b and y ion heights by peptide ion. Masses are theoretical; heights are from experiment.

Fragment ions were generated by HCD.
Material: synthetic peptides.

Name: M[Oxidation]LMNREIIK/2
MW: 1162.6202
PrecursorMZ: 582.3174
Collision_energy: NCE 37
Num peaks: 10
147.113 100 y1
260.197 23 y2
261.127 13 b2
392.167 5 b3
396.181 18 b6^2+
772.468 16 y6
791.354 40 b6
903.508 50 y7
904.438 41 b7
1017.522 11 b8

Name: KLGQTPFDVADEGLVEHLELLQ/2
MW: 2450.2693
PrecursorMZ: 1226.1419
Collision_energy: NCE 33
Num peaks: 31
147.076 16 y1
242.186 5 b2
260.160 14 y2
299.208 5 b3
373.245 4 y3
427.266 11 b4
528.314 39 b5
615.371 4 y5
679.833 8 b13^2+
736.375 10 b14^2+
752.430 20 y6
772.435 8 b7
785.909 4 b15^2+
881.473 8 y7
887.462 34 b8
918.960 46 b17^2+
962.489 5 y17^2+
975.502 31 b18^2+
980.541 6 y8
986.531 13 b9
1040.023 100 b19^2+
1057.568 6 b10
1096.565 64 b20^2+
1153.107 24 b21^2+
1172.595 17 b11
1279.689 6 y11
1301.637 5 b12
1394.716 4 y12
1465.753 4 y13
1471.743 5 b14
1570.811 4 b15

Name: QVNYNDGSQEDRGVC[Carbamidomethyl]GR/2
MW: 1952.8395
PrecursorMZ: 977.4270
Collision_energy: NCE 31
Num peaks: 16
175.119 1 y1
228.134 2 b2
342.177 1 b3
392.171 3 y3
548.261 8 y5
610.775 100 y11^2+
668.289 5 y12^2+
704.362 18 y6
725.310 1 y13^2+
734.310 8 b6
806.842 4 y14^2+
819.389 5 y7
863.864 5 y15^2+
1220.544 16 y11
1250.492 3 b11
1406.593 1 b12

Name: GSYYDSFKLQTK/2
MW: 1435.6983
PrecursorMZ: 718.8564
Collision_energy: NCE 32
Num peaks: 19
145.061 4 b2
147.113 15 y1
248.160 31 y2
308.124 31 b3
376.219 22 y3
426.253 11 y7^2+
483.766 10 y8^2+
489.303 42 y4
565.298 51 y9^2+
617.398 31 y5
646.830 32 y10^2+
690.346 14 y11^2+
764.466 23 y6
851.499 63 y7
966.525 100 y8
1061.494 6 b9
1129.589 69 y9
1189.552 13 b10
1292.652 5 y10

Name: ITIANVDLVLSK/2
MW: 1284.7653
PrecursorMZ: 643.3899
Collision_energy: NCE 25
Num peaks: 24
147.113 5 y1
215.139 100 b2
234.145 22 y2
328.223 15 b3
347.229 27 y3
399.260 21 b4
444.263 3 y8^2+
446.297 10 y4
479.782 2 y9^2+
513.303 5 b5
536.324 51 y10^2+
559.381 9 y5
586.848 17 y11^2+
612.372 5 b6
674.408 46 y6
727.398 2 b7
773.477 22 y7
840.483 1 b8
887.520 65 y8
939.551 3 b9
958.557 88 y9
1052.635 1 b10
1071.641 65 y10
1172.688 16 y11

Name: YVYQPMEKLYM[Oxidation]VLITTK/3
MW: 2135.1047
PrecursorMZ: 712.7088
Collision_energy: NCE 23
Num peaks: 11
263.139 31 b2
349.208 3 y3
426.202 9 b3
462.292 1 y4
554.261 11 b4
791.933 100 y13^2+
821.480 3 y7
855.962 11 y14^2+
937.494 60 y15^2+
984.543 1 y8
987.028 3 y16^2+

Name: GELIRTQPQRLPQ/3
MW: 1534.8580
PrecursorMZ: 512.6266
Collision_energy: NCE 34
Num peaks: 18
147.076 4 y1
187.071 33 b2
244.129 19 y2
300.155 6 b3
357.213 2 y3
369.716 14 y6^2+
513.314 6 y4
562.320 16 y9^2+
569.341 3 b5
590.333 10 b10^2+
618.862 54 y10^2+
641.373 5 y5
646.875 3 b11^2+
670.388 2 b6
675.404 100 y11^2+
738.426 30 y6
798.447 5 b7
967.532 2 y8

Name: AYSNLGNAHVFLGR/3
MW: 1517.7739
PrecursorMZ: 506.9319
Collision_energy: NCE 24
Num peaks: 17
232.140 2 y2
235.108 15 b2
322.140 2 b3
345.224 2 y3
364.714 2 y6^2+
457.254 2 y8^2+
485.764 27 y9^2+
492.293 6 y4
542.307 14 y10^2+
549.267 1 b5
591.361 4 y5
599.328 14 y11^2+
642.844 100 y12^2+
724.376 6 y13^2+
728.420 3 y6
799.457 1 y7
970.522 3 y9

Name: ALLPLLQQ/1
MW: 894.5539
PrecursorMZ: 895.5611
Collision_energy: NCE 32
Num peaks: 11
147.076 9 y1
185.128 17 b2
275.135 27 y2
298.213 22 b3
388.219 25 y3
395.265 47 b4
501.303 3 y4
508.349 41 b5
598.356 100 y5
621.433 13 b6
711.440 9 y6

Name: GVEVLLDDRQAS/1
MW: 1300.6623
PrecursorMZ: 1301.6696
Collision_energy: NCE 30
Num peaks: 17
157.097 3 b2
286.140 7 b3
305.146 1 y3
385.208 11 b4
461.247 65 y4
498.292 12 b5
576.274 100 y5
611.376 4 b6
691.301 5 y6
726.403 2 b7
804.385 2 y7
917.469 3 y8
997.531 16 b9
1016.537 19 y9
1125.590 6 b10
1145.580 2 y10
1196.627 14 b11